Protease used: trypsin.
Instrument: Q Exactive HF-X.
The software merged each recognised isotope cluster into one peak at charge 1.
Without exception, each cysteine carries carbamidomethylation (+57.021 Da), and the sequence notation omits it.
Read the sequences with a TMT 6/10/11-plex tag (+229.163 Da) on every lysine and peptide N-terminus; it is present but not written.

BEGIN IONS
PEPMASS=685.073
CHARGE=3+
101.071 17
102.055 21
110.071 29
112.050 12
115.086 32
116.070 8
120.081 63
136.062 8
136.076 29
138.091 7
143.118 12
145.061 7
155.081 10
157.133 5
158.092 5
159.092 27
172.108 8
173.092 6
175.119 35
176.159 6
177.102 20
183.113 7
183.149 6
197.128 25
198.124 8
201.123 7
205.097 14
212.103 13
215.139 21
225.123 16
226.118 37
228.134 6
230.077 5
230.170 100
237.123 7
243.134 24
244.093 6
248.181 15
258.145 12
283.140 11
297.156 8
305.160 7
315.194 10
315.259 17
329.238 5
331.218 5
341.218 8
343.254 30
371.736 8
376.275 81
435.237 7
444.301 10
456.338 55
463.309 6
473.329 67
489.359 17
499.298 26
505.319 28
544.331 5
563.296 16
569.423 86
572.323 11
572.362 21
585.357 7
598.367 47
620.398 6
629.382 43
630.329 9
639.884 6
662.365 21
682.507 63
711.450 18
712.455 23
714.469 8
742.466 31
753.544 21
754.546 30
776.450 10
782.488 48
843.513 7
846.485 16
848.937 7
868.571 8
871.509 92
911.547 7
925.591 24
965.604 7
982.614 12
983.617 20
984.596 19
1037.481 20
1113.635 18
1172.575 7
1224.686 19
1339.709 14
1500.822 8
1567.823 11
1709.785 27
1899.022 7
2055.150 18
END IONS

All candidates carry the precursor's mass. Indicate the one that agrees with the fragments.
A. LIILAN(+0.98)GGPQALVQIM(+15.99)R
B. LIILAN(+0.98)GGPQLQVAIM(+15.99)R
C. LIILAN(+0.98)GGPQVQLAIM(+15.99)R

(A)
How many b and y ions match? 13 for A, 11 for B and 11 for C.

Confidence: almost certain, 99%
Fragment ions:
Imm-Q	101.071
y1-17	158.092
y1	175.119
int(GGP)	212.103
int(N(+0.98)GG)	230.077
whole tag	230.170
int(AN(+0.98)G)	244.093
int(GPQ)	283.140
int(PQA)	297.156
a1	315.259
int(LVQ)	341.218
b1	343.254
y3	435.237
b2	456.338
y4-64	499.298
y4	563.296
b3	569.423
y5-64	598.367
y5	662.365
b4	682.507
y6-64	711.450
b5	753.544
y7-64	782.488
y7	846.485
b6	868.571
b7	925.591
b8	982.614